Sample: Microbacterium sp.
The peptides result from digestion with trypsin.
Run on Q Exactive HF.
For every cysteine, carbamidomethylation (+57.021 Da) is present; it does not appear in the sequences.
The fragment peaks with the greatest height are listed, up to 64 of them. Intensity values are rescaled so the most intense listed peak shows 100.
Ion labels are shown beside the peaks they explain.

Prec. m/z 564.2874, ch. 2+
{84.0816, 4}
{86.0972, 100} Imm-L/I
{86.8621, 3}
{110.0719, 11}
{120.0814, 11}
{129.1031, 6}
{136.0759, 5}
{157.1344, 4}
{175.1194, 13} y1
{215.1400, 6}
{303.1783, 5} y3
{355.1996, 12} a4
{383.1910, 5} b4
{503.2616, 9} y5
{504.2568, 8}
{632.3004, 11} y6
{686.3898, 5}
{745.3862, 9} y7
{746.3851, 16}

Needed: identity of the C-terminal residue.
Arginine (R)

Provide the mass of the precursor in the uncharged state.
1126.560 Da [(m/z − 1.00728) × 2].

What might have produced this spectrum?
[Gln->pyro-Glu]-QSAILEAEGAR 0.99

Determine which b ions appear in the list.
b4.